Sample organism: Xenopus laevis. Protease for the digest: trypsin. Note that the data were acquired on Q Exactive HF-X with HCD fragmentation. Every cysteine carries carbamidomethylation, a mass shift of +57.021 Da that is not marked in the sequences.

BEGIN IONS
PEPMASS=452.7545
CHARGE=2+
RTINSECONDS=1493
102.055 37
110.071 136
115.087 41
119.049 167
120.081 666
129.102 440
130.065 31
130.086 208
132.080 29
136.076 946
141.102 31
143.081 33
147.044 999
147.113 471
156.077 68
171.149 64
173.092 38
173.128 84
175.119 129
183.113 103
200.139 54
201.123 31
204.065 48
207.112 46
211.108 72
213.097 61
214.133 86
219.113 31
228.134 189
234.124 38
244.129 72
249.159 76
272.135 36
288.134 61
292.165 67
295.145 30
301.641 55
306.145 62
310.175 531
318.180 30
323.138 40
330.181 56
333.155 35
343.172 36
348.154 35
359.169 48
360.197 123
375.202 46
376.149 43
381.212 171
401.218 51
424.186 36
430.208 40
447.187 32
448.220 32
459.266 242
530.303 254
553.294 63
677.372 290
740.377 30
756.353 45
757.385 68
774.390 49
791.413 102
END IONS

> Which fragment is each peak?
* 175.119 = y1+ +R
* 360.197 = y3+ +AN
* 459.266 = y4+ +V
* 530.303 = y5+ +A
* 677.372 = y6+ +F
* 791.413 = y7+ +N
* 228.134 = b2+ +LN
* 375.202 = b3+ +F
* 272.135 = y2-NH3+
* 343.172 = y3-NH3+
* 774.390 = y7-NH3+
* 211.108 = b2-NH3+
* 200.139 = a2+
* 318.180 = int(FAV)
* 333.155 = int(NFA)
* 120.081 = imm(F)

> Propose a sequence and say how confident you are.
LNFAVANR (99%)

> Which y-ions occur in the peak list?
y1, y3, y4, y5, y6 and y7.

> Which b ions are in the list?
b2 and b3.

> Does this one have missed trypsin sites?
There are none.